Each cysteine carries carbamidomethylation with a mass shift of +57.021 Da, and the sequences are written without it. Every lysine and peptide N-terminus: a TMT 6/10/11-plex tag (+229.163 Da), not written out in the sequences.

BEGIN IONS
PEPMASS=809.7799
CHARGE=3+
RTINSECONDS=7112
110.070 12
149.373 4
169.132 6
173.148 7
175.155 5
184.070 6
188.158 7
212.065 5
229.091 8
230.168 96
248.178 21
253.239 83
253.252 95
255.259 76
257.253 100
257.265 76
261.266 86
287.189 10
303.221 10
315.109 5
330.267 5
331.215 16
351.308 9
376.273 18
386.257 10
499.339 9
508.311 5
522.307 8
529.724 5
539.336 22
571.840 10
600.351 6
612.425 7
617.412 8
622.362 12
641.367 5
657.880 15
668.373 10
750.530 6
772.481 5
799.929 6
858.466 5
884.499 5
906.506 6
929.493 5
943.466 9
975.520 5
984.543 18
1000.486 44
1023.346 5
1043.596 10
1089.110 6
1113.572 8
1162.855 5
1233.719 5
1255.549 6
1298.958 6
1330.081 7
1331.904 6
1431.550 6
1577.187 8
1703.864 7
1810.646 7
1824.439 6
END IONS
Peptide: TPKEEVTALGGSMEYK
Conf.: very high, 99%
Modifications: only the fixed ones
Molecular formula: C99[13C]12H182N21[15N]3O33S
Calculated monoisotopic mass: 2426.3335 Da
Precursor error: -6.5 ppm
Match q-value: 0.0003
Residues whose order the peaks leave open: P2-E5, G11-M13
Fragment annotation: {"intact tag": 230.17, "a1": 303.22, "b1": 331.22, "y1": 376.27, "b5²⁺": 522.31, "y2": 539.34, "b6²⁺": 571.84, "b7²⁺": 622.36, "b8²⁺": 657.88, "y3": 668.37, "y6": 943.47, "y7": 1000.49, "b5": 1043.60, "y8": 1113.57}

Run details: The specimen is from Mytilus galloprovincialis. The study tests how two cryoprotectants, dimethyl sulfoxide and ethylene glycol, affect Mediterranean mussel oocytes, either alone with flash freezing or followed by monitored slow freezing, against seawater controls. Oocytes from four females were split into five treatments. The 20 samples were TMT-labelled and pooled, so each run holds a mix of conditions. Experimental condition: material: oocytes; multiplexed conditions: seawater control, DMSO 1.5 M, ethylene glycol 1.5 M, each cryoprotectant with flash freezing or monitored slow freezing; fraction: 7. Enzyme used for proteolysis: trypsin. The instrument in this experiment was LTQ Orbitrap Elite.